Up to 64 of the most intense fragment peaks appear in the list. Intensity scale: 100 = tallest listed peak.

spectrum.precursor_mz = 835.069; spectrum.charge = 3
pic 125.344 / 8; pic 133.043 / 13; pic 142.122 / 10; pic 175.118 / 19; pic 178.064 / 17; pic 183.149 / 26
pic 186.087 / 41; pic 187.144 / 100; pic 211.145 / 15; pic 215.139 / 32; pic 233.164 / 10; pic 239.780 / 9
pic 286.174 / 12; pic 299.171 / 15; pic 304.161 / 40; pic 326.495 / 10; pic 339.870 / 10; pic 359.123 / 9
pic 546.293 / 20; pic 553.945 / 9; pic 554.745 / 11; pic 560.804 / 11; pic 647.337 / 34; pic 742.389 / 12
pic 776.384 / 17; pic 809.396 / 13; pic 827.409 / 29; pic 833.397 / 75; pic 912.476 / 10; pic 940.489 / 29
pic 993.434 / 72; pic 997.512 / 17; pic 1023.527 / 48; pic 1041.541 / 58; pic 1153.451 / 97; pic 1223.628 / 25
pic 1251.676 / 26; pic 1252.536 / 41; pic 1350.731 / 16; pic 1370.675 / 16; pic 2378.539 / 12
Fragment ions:
y1 +R: 175.118
y2 +E: 304.161
y4 +LE: 546.293
y5 +T: 647.337
y6 +E: 776.384
y7 +G: 833.397
y8 +C[Carbamidomethyl]: 993.434
y9 +C[Carbamidomethyl]: 1153.451
y10 +V: 1252.536
b2 +TI: 215.139
b3 +A: 286.174
b8: 827.409
b9 +L: 940.489
b10 +T: 1041.541
b12 +PI: 1251.676
b13 +V: 1350.731
b8-H2O: 809.396
b10-H2O: 1023.527
a2: 187.144
internal PI-CO: 183.149
internal PI: 211.145
immonium C(cam): 133.043
Proposed peptide: TIAAFEHGLTPIVC[Carbamidomethyl]C[Carbamidomethyl]GETLEER, probability 50%; alternatively TLAAFEHGLTPIVC[Carbamidomethyl]C[Carbamidomethyl]GETLEER, probability 50%
These differ only by I and L, which have the same mass.

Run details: Digestion was done with trypsin. The fragmentation method was HCD, and the measurements were made on Q Exactive HF.